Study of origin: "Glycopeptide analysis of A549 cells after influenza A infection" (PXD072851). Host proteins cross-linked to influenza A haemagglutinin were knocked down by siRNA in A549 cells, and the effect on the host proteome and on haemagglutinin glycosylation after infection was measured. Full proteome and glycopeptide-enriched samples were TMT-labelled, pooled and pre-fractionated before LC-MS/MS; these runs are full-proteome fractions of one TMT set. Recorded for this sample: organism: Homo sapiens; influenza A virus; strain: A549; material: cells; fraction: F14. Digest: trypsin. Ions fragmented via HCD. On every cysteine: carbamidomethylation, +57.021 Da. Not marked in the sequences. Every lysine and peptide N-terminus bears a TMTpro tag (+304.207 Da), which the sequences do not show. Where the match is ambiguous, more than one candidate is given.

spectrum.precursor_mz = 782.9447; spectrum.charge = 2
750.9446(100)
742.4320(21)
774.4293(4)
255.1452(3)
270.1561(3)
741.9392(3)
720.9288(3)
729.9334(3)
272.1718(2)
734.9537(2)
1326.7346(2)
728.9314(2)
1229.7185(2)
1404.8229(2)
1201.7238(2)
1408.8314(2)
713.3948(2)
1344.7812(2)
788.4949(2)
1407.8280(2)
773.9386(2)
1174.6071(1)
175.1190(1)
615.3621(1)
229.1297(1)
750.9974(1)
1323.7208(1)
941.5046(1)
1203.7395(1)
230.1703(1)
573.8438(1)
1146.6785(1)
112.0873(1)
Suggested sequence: VRVELSTGM[Oxidation]PR (90%)
Modifications: oxidation on M9
Chemical formula: C60[13C]7H118N18[15N]2O20S
Error: +1.3 ppm
Backbone bonds with an ion: 4 of 10
From protein: Serine/arginine-rich splicing factor 7 (SRSF7, Q16629)
Protein positions: 77-87
Order not fixed by the main ion series: V1-E4, L5-G8
Assigned peaks: immonium R-17 at 112.0873 | y1 at 175.1190 | y2-17 at 255.1452 | y2 at 272.1718 | b8^2+ at 573.8438 | y7-64 at 713.3948 | prec-64^2+ at 750.9446 | prec-18^2+ at 773.9386 | prec-17^2+ at 774.4293 | b4 at 788.4949 | y9-64 at 941.5046 | b8 at 1146.6785 | b9-64 at 1229.7185